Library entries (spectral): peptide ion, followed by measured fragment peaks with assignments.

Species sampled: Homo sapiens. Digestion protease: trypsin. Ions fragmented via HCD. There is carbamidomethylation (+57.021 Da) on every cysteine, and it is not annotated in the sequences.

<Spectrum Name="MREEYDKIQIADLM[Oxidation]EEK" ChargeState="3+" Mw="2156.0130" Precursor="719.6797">
<MZ>129.102 824.323 136.076 952.419 147.113 130.086 201.123 120.081 787.381 524.250 217.082 175.119 851.380 226.119 197.128 229.118 102.056 533.253 546.232 278.114 258.144 601.319 242.149 841.352 110.072 101.071 964.477 900.466 709.297 214.155 195.113 240.134 189.087 665.317 227.102 276.154 519.257 235.106 1065.487 716.345</MZ>
<i>100 74 34 30 29 23 22 21 21 21 18 18 18 18 16 16 15 15 15 15 14 13 13 13 13 13 13 12 12 12 11 11 11 11 10 10 9 9 9 9</i>
<annotation>"y1-H2O" "b6" "immonium Y" "b7" "y1" "y1-NH3" "internal DL-CO" "" "y7-CH4SO" "b8-H2O++" "" "" "y7" "" "" "internal DL" "immonium E" "b8++" "b4" "" "y2-H2O" "y5-CH4SO" "internal IQ" "" "" "immonium Q" "" "y8-CH4SO" "b5" "internal IQ-CO" "" "" "" "y5" "" "y2" "" "" "" "y6-CH4SO"</annotation>
</Spectrum>
Confidence: 99%